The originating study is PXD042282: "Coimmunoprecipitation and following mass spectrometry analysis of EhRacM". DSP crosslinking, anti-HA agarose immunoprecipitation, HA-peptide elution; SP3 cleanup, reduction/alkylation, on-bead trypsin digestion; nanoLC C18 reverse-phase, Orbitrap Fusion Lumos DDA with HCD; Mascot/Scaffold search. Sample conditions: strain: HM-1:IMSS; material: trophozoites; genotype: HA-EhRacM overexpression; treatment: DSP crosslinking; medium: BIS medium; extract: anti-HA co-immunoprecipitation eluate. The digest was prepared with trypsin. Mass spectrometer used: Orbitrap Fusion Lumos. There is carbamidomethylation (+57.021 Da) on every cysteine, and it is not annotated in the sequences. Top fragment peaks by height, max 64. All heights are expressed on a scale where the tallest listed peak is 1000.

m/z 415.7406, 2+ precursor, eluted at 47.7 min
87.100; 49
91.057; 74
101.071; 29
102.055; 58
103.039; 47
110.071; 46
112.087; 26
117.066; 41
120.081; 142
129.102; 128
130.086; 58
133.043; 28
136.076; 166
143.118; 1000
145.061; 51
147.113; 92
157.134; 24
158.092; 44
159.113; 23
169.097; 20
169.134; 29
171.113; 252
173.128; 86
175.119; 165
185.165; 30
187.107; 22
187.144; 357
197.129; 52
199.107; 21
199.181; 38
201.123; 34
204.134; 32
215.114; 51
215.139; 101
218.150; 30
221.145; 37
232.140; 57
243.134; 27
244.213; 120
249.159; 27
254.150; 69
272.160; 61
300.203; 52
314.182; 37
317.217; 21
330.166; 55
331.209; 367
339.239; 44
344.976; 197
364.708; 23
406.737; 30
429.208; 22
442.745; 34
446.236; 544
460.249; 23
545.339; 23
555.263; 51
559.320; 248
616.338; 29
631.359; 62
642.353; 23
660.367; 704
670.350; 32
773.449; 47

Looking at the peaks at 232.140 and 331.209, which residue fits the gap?
Peak-to-peak difference 99.069; matches valine (V), residue mass 99.068.

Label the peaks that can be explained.
y1 +R at 175.12 | y2 +G at 232.14 | y3 +V at 331.21 | y4 +D at 446.24 | y5 +I at 559.32 | y6 +T at 660.37 | y7 +I at 773.45 | b2 +GI at 171.11 | b3 +T at 272.16 | y1-NH3 at 158.09 | y2-NH3 at 215.11 | y3-NH3 at 314.18 | y4-NH3 at 429.21 | y6-H2O at 642.35 | b3-H2O at 254.15 | a2 at 143.12 | parent-H2O^2+ at 406.74 | internal IT-CO at 187.14 | internal IT-H2O at 197.13 | internal IT at 215.14 | internal TID at 330.17 | immonium R-NH3 at 112.09

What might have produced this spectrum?
GITIDVGR
Estimated confidence: confident